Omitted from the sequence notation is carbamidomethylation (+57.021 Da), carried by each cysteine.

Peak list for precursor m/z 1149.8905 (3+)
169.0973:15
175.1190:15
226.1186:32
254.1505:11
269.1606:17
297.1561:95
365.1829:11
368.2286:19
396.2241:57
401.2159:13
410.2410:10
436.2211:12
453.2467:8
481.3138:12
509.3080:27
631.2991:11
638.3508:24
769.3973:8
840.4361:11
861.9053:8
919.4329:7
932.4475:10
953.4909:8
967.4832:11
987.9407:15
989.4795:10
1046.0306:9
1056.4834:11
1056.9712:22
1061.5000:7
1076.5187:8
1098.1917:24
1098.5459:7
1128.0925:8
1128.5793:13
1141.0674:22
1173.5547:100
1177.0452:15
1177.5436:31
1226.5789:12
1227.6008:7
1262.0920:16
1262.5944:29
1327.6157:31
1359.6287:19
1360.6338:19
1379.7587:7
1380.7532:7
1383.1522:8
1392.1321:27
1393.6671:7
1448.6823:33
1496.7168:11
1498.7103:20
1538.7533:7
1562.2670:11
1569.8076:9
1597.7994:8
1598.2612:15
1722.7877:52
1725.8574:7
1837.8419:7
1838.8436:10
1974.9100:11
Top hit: (carb)-IPAGAVLEMAVGALHHDPEHWPSPETFNPER (99%)
Formula: C154H227N43O46S | Calculated mass: 3446.6466 Da | Error: +0.9 ppm | Matched intensity: 69% | Bond coverage: 21 of 30 | Species: Homo sapiens | Precursor neutral mass: 3446.650 Da | Order not fixed by the main ion series: I1-P2, G4-A5, G12-L14, P18-E19, P24-T26, F27-N28, P29-E30
Annotation: 1173.5547 (y10), 297.1561 (internal-PAGA), 396.2241 (internal-PAGAV), 1722.7877 (y14), 1448.6823 (y25^2+), 226.1186 (internal-PAG), 1327.6157 (y23^2+), 1177.5436 (y20^2+ 13C), 1262.5944 (y22^2+ 13C), 509.3080 (internal-PAGAVL), 1392.1321 (y24^2+), 1360.6338 (y11 13C), 1359.6287 (y11), 1262.0920 (y22^2+), 1177.0452 (y20^2+), 987.9407 (y16^2+), 175.1190 (y1), 169.0973 (internal-PA), 401.2159 (y3), 1226.5789 (y21^2+), 254.1505 (b2), 967.4832 (b19-18^2+), 1562.2670 (y28^2+), 1056.4834 (y17^2+), 1974.9100 (y16), 1496.7168 (y12), 989.4795 (y8), 1838.8436 (y15 13C), 1076.5187 (y9), 453.2467 (b5), 1383.1522 (y24-18^2+), 861.9053 (y14^2+), 1393.6671 (b26^2+), 1725.8574 (b17), 1837.8419 (y15)

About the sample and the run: The sample was sourced from Homo sapiens. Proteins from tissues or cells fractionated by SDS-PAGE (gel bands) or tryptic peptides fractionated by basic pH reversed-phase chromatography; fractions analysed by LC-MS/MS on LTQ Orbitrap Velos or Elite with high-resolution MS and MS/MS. Experimental condition: clinical group: histologically normal; time: adult; material: monocytes; extract: basic reversed-phase peptide fractionation; method: basic reversed-phase fractionation, LTQ Orbitrap Elite; fraction: 02. Protein cleavage by trypsin. Fragmented using HCD.